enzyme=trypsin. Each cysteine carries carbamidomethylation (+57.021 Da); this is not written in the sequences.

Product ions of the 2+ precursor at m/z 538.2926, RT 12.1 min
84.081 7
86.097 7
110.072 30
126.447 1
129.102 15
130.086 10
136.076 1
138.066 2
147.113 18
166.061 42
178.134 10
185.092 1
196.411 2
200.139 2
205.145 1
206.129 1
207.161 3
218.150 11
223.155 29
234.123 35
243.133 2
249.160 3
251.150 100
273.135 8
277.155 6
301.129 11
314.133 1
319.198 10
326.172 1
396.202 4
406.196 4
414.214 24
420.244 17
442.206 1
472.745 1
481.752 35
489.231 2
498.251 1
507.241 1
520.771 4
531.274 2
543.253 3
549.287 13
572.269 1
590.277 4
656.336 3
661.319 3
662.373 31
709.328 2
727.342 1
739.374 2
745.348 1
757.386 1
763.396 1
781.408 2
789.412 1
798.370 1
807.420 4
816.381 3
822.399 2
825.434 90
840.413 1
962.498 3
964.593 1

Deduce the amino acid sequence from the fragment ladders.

The precursor m/z of 538.2926 at charge 2+ translates to a neutral mass of 1074.571 Da.

y series (read from the C-terminus; start 19.018, water plus a proton):
y1 147.113: +128.095 = K
y2 218.150: +71.037 = A
y3 319.198: +101.048 = T
y4 420.244: +101.046 = T
y5 549.287: +129.043 = E
y6 662.373: +113.086 = L/I
y7 825.434: +163.061 = Y
y8 962.498: +137.064 = H
Going from the last y ion to the whole peptide (MH+): 113.08 = L/I

b-ion ladder, read starting at the N-terminus, from a single proton (1.007):
b2 251.150: +250.143 = a gap consistent with H + L/I
b3 414.214: +163.064 = Y
b5 656.336: +242.122 = a gap consistent with E + L/I, or K + N
b6 757.386: +101.050 = T
From the final b ion to the whole peptide (MH+ minus water): 300.18 = a gap of unknown composition

Answer: the peptide is LHYLETTAK, with calculated mass 1074.571 Da. The masses do not tell L from I, so that choice is not read from the ladders.

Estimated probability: 99%
Explained peaks: 84.08 = imm K-NH3 | 86.10 = imm L/I | 110.07 = imm H | 129.10 = y1-H2O | 130.09 = y1-NH3 | 136.08 = imm Y | 147.11 = y1 | 200.14 = y2-H2O | 218.15 = y2 | 223.16 = a2 | 243.13 = int LE | 249.16 = int YL-CO | 251.15 = b2 | 273.14 = int HY-CO | 277.16 = int YL | 301.13 = int HY | 319.20 = y3 | 396.20 = b3-H2O | 406.20 = int YLE | 414.21 = b3 | 420.24 = y4 | 472.75 = y8-H2O²⁺ | 481.75 = y8²⁺ | 507.24 = int YLET | 531.27 = y5-H2O | 543.25 = int HYLE | 549.29 = y5 | 656.34 = b5 | 662.37 = y6 | 739.37 = b6-H2O | 757.39 = b6 | 807.42 = y7-H2O | 825.43 = y7 | 962.50 = y8